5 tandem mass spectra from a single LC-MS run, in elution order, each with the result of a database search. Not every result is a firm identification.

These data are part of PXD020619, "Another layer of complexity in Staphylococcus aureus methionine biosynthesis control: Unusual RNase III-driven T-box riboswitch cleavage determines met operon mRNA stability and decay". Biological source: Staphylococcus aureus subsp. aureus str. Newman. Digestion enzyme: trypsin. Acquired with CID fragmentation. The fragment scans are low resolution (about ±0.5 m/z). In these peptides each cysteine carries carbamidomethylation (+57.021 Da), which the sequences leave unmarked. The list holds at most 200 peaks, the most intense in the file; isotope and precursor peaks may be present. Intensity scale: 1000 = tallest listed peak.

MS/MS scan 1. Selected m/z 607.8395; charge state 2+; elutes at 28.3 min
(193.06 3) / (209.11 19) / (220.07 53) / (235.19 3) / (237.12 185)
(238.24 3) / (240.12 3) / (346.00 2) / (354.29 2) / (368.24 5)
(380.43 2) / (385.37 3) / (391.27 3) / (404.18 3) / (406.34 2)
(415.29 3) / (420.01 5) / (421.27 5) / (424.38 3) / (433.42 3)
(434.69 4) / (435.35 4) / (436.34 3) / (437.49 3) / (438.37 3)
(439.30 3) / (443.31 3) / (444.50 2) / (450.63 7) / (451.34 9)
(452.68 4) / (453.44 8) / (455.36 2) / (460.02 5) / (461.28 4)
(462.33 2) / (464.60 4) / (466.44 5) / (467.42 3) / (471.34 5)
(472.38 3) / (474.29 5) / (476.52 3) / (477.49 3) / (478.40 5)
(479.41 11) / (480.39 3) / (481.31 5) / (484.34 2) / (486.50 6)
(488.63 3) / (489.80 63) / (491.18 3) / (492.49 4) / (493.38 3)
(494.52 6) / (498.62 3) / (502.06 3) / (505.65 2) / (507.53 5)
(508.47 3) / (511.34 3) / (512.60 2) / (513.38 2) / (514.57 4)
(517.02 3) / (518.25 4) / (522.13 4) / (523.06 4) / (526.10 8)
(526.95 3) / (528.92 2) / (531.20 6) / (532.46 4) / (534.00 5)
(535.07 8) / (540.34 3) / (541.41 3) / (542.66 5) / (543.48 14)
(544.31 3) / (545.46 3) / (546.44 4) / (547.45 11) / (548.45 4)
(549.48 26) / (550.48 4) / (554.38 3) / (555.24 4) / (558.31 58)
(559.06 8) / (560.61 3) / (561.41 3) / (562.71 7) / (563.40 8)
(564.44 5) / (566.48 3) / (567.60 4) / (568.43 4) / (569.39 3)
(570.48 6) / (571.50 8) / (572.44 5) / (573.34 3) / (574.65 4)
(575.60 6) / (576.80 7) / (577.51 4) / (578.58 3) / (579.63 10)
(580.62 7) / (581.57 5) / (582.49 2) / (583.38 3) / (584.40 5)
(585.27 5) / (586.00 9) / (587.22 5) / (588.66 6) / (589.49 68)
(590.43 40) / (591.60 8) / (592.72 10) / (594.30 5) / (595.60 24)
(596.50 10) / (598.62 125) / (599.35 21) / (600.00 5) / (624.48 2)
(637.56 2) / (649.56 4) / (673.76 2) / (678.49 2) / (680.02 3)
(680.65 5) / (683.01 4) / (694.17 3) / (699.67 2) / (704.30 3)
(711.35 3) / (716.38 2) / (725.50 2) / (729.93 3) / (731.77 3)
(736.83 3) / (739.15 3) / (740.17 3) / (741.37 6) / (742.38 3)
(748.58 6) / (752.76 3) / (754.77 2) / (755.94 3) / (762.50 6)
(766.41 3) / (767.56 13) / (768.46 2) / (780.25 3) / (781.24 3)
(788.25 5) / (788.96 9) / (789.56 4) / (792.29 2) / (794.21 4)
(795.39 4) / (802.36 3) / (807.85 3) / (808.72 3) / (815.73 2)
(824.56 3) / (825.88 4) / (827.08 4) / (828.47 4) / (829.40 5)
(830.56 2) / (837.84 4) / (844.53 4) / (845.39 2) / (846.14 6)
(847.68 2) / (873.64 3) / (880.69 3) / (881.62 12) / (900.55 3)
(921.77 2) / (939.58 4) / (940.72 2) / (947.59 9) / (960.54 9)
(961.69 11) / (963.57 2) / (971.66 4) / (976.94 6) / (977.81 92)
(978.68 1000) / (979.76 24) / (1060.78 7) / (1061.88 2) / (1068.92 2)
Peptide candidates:
  VHPNSNIGQIK(+8.01) (prob. 90%)
Formula: C46[13C]6H87N15[15N]2O16; Calculated mass: 1213.6659 Da; Backbone bonds with an ion: 2 of 10
Peak assignments: y9 978.68, b2 237.12, p-H2O 2+ 598.62, y9 2+ 489.80, y10 2+ 558.31, y5-NH3 549.48, y9 isotope 979.76, y5-NH3 isotope 550.48

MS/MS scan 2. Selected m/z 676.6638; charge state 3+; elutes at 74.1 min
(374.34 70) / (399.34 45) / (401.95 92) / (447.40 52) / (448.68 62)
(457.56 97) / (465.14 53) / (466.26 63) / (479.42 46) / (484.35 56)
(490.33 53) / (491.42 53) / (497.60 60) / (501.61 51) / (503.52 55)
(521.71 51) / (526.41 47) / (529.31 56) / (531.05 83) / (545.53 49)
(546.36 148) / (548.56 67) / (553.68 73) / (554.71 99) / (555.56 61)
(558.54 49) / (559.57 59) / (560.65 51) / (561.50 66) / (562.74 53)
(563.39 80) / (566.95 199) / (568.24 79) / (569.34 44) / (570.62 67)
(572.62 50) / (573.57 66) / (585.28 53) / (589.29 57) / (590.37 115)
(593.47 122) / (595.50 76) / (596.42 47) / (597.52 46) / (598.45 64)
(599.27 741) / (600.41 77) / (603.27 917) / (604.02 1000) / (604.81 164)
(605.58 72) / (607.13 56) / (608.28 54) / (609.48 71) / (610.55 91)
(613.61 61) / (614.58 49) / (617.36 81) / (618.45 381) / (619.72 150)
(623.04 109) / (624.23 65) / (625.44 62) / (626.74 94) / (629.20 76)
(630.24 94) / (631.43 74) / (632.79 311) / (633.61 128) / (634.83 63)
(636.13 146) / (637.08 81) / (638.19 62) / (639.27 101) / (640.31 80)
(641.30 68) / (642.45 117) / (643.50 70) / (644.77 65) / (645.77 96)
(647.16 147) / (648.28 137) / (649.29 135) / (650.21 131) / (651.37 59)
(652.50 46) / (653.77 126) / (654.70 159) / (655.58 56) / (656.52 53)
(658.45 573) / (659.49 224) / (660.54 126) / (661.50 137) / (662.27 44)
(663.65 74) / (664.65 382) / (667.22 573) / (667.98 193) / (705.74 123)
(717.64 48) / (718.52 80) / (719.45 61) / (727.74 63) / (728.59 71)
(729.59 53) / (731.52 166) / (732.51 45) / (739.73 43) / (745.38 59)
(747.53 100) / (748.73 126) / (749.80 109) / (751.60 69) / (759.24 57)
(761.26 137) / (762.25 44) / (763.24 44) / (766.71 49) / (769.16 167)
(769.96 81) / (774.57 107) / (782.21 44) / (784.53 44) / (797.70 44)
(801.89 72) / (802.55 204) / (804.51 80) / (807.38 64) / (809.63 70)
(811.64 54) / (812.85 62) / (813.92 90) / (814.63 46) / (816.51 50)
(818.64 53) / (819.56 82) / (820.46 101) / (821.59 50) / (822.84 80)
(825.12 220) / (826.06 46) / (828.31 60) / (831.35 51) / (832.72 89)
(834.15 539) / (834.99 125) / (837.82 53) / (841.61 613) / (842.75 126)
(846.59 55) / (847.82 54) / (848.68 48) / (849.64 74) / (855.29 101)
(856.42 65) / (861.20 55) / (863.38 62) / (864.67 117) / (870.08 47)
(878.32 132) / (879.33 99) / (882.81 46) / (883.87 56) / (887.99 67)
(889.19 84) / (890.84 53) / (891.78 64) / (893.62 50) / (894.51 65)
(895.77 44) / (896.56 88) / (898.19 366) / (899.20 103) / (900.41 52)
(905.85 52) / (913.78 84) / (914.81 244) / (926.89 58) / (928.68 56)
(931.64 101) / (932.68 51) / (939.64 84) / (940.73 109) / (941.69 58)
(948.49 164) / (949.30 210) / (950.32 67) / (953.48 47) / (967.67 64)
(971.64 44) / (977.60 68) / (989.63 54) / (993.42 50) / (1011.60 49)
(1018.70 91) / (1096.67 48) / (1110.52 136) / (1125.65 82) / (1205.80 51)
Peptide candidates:
  MTKEQTTFEEALDEAKR at M+1 (prob. 99%)
Formula: C85H139N23O32S; Calculated mass: 2025.9677 Da; Backbone bonds with an ion: 10 of 16
Peak assignments: y15 3+ 599.27, y14 2+ 834.15, y5 or b5 618.45, y15 2+ 898.19, y16 3+ 632.79, y7 802.55, y6 731.52, y16 2+ 948.49, y12 2+ or b12 2+ 705.74, b7 820.46, y8 931.64, y9 2+ 531.05, y3 374.34, b4 490.33, y8 isotope 932.68, b7 isotope 821.59, b9 1096.67, y6 isotope 732.51

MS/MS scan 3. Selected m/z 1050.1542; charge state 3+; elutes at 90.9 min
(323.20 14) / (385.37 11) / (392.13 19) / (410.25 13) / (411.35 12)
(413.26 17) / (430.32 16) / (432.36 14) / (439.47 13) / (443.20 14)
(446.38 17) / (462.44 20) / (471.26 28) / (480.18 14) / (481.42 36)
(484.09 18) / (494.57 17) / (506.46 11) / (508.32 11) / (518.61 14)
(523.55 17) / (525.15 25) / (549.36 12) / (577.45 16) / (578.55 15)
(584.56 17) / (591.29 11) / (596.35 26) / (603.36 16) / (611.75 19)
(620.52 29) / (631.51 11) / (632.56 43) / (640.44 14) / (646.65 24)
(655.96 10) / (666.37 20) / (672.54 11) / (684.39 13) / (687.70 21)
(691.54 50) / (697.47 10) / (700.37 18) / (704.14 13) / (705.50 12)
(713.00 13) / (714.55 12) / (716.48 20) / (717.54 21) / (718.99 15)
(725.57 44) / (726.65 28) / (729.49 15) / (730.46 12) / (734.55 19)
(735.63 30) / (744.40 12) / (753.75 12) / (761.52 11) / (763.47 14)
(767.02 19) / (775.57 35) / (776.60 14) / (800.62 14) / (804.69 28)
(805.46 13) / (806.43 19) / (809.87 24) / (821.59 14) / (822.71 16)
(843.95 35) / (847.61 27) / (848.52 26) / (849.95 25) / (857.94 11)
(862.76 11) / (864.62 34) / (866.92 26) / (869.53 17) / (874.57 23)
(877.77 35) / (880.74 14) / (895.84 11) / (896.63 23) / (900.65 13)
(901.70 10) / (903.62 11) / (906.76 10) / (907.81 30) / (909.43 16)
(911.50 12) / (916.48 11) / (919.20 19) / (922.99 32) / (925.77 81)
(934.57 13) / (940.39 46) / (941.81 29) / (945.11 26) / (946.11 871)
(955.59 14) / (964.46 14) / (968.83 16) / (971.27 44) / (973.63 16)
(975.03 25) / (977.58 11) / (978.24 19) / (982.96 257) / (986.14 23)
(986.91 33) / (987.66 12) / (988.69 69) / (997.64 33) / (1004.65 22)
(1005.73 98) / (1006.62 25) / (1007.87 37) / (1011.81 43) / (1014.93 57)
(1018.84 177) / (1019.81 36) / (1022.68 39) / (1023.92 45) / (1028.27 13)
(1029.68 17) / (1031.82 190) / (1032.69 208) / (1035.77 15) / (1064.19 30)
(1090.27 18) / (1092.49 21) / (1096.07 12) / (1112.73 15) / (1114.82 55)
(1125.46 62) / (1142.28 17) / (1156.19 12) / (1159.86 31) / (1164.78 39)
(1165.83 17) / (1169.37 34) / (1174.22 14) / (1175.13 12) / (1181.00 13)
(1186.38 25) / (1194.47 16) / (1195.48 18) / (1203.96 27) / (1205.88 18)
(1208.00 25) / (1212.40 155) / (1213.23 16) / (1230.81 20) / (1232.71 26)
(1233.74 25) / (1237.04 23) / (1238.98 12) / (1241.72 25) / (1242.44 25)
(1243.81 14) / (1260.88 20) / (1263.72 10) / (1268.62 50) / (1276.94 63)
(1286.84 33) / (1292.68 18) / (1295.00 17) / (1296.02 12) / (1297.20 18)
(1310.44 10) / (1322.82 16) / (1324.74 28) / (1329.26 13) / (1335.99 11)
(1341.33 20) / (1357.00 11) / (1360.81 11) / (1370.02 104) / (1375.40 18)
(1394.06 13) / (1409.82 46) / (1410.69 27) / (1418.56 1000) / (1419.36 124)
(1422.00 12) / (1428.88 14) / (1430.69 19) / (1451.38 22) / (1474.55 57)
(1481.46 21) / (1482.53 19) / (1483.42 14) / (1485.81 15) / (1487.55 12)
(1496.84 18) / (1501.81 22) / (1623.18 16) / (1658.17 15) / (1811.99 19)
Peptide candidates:
  LAQPGEESSNVWNN(+0.98)AGTGHSALCELNYTK (prob. 30%)
  LAQPGEESSNVWN(+0.98)NAGTGHSALCELNYTK (prob. 30%)
  LAQPGEESSN(+0.98)VWNNAGTGHSALCELNYTK (prob. 20%)
These differ only in where the modification sits.
Peak assignments for the leading candidate: y26 2+ 1418.56, y26 3+ 946.11, y27-H2O 3+ 982.96, y18 2+ 1018.84, y22 2+ 1212.40, y25 2+ or b26 2+ 1370.02, y17 2+ 925.77, y20 2+ 1125.46, b6 596.35, y4 525.15, b27 2+ 1451.38, b28 2+ 1501.81

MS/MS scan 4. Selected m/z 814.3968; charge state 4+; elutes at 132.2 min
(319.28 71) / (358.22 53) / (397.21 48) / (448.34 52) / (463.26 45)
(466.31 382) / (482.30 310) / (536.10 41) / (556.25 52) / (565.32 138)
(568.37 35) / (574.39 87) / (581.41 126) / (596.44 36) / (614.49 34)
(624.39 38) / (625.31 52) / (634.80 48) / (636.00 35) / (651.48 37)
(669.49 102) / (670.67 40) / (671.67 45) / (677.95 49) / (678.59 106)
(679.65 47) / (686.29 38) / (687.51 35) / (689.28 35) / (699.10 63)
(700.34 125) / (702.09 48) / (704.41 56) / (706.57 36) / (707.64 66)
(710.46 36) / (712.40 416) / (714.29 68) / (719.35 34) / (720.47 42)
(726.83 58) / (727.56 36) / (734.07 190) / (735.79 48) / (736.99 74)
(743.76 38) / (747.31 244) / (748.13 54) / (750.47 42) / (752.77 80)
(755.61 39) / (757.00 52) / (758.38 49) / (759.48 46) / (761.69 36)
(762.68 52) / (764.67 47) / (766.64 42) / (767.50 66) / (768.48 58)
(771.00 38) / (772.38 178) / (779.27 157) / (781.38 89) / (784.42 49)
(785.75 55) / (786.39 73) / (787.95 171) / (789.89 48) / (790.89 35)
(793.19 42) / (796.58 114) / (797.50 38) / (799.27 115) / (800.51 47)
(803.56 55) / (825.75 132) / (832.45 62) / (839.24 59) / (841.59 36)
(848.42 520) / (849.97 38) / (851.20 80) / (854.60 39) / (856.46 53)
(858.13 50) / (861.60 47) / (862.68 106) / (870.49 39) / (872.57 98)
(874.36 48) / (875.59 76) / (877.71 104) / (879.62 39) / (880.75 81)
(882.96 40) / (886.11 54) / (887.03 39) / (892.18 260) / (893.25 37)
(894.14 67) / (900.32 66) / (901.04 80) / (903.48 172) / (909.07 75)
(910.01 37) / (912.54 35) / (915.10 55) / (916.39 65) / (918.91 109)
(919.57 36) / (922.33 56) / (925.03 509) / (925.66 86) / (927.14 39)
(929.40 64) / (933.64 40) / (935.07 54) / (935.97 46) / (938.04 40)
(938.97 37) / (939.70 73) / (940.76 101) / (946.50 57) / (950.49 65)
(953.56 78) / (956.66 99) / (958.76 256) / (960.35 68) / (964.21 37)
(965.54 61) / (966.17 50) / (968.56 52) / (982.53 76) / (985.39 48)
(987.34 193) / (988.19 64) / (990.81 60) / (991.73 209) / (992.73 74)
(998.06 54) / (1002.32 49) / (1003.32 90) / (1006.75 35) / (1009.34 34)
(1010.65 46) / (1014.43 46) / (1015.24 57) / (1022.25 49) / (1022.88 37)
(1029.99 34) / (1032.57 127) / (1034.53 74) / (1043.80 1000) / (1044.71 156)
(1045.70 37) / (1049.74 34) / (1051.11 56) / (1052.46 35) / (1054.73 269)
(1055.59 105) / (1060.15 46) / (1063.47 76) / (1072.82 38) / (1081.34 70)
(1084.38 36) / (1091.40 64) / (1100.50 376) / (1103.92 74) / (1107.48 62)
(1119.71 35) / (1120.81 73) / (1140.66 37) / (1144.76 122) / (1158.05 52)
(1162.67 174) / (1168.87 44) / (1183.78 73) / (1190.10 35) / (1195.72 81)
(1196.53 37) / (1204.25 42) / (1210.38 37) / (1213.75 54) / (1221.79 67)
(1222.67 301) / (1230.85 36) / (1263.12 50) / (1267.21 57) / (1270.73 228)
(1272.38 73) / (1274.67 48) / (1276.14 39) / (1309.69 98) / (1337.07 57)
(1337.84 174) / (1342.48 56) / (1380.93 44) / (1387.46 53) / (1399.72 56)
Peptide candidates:
  DTDR(+10.01)DNFLTAEEAK(+8.01)EYGLIDEVMVPETK(+8.01) (prob. 90%)
Formula: C121[13C]18H218N26[15N]8O52S; Calculated mass: 3253.5547 Da; Backbone bonds with an ion: 9 of 27
Peak assignments: b18 2+ 1043.80, b22 3+ 848.42, b24 3+ 925.03, y6 712.40, b19 2+ 1100.50, y4 482.30, b21 2+ 1222.67, b16 2+ 958.76, b8 or b17 2+ 987.34, b23 2+ 1337.84, y5 581.41, b15 2+ 877.71, b7 874.36

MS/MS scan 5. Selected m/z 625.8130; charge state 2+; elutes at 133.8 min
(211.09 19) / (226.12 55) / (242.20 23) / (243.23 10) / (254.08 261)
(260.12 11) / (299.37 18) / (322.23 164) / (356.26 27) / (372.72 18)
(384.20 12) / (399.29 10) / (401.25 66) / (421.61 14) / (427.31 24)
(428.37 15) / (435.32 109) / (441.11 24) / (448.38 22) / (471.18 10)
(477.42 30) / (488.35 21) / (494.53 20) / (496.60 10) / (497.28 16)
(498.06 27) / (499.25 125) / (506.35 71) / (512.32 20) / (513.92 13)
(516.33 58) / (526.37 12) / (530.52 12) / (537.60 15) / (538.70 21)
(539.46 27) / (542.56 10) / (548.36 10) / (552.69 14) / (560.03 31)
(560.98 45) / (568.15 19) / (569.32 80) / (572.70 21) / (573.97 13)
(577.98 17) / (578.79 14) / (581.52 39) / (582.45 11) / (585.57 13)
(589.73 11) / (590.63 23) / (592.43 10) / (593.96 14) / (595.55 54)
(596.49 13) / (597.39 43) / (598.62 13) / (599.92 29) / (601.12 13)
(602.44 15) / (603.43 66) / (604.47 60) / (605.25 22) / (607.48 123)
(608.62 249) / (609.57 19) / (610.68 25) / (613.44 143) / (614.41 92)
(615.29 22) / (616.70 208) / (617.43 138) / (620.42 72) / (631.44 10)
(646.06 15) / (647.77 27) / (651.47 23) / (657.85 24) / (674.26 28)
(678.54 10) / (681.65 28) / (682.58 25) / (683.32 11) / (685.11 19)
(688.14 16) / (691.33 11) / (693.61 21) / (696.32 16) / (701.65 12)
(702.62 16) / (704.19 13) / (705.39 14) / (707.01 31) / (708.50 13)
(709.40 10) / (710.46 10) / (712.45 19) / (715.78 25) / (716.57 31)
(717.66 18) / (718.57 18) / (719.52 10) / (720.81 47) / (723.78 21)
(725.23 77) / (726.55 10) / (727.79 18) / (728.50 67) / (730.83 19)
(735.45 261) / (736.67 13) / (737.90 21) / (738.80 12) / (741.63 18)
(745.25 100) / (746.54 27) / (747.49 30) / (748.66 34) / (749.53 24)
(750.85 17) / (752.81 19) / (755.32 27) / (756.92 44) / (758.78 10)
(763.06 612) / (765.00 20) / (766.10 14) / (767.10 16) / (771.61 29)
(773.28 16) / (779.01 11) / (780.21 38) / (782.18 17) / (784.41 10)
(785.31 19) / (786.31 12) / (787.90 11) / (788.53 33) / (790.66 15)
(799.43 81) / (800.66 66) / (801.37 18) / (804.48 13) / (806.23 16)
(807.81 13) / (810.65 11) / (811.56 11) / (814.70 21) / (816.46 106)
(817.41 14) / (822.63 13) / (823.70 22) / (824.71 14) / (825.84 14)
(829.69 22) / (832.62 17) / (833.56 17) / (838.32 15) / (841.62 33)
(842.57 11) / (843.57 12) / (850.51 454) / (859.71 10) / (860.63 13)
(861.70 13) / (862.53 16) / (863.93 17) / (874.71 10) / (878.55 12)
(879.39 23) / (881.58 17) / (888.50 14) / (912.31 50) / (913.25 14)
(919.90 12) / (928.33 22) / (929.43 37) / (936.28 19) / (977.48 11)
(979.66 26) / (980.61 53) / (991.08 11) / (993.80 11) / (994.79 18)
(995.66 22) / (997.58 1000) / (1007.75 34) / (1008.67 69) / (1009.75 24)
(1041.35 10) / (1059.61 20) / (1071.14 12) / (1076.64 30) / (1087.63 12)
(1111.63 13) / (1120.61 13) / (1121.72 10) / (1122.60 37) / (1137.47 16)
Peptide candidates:
  (+26.02)-INFDDNALFR (prob. 35%)
Peak assignments: y8 997.58, y7 850.51, y6 735.45, b2 254.08, p-H2O 2+ 616.70, y2 322.23, b5-H2O 613.44, b4-NH3 499.25, y3 435.32, b7 816.46, b6 745.25, b7-NH3 799.43, y5 620.42, y4 506.35, b3 401.25, b4 516.33, a2 226.12, b8 929.43, b9 1076.64, b9-NH3 1059.61, b7 isotope 817.41